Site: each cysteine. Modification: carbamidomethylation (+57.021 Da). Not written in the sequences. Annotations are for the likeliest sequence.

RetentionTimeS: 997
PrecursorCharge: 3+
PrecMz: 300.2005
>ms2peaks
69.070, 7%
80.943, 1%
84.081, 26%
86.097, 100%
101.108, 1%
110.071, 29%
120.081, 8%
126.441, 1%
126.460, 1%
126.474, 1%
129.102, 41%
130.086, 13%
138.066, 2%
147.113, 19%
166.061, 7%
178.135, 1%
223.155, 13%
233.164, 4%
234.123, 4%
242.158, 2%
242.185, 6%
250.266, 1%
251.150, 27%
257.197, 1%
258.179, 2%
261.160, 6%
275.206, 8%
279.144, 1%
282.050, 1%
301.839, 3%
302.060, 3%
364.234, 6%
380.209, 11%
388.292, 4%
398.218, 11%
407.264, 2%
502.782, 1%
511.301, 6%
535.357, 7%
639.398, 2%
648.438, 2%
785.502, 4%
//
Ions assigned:
K-NH3 immonium: 84.08
L/I immonium: 86.10
K immonium: 101.11
H immonium: 110.07
F immonium: 120.08
y(1)-H2O+: 129.10
y(1)-NH3+: 130.09
y(1)+: 147.11
a(2)+: 223.16
int LF-CO: 233.16
int LK: 242.19
b(2)+: 251.15
y(2)-H2O+: 257.20
y(2)-NH3+: 258.18
int LF: 261.16
y(2)+: 275.21
b(3)+: 364.23
y(3)+: 388.29
int HLF: 398.22
b(4)+: 511.30
y(4)+: 535.36
y(5)+: 648.44
y(6)+: 785.50
Suggested sequence: IHLFLKK
Posterior probability: 99%
PTMs: none
Precursor mass error: -0.4 ppm
Intensity explained: 87%
Backbone bonds with an ion: 6 of 6

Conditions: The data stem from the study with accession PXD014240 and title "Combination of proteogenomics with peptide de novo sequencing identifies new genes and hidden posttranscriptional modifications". Sample species: Sordaria macrospora. The sample: strain: R19027 (wild type); genotype: wild type; genome: PRJNA391581; material: mycelium; time: 7 days; medium: BMM liquid medium; method: trypsin digestion, pH 8. The peptides come from proteins digested with trypsin.